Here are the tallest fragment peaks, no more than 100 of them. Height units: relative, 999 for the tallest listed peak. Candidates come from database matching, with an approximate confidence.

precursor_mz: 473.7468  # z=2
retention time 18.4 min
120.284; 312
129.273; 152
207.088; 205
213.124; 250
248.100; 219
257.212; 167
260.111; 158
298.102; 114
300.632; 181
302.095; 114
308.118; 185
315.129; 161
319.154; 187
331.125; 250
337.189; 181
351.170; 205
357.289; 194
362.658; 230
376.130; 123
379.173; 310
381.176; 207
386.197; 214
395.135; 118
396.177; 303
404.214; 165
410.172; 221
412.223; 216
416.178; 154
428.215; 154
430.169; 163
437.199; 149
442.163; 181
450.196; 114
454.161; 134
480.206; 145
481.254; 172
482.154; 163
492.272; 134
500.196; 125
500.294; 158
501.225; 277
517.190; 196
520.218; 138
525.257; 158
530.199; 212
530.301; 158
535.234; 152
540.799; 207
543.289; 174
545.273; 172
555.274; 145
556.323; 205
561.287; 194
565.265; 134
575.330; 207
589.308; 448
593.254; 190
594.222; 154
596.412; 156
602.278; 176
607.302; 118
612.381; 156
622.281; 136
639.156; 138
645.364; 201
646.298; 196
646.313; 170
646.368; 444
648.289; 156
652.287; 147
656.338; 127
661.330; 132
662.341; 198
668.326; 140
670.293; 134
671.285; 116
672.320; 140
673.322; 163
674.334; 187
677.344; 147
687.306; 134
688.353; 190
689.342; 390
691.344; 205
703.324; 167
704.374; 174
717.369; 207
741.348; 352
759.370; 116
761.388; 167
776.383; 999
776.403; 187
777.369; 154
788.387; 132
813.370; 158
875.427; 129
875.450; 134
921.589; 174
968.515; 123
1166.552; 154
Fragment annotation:
ion	m/z
y5	561.287
y6 +Q	689.342
y7 +S	776.383
b3 +[+57.0215]-ISQ	386.197
b4 +D	501.225
b6 +AD	687.306
y6-17	672.320
Putative peptide: [+57.0215]-ISQDADLK, probability 40%
Measured neutral mass: 945.479 Da

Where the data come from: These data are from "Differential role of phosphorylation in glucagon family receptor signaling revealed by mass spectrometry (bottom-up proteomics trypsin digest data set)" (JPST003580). Origin (species): Homo sapiens. The sample: strain: FreeStyle 293-F; material: cells; treatment: vehicle (DMSO); time: 10 min. Protein cleavage by trypsin.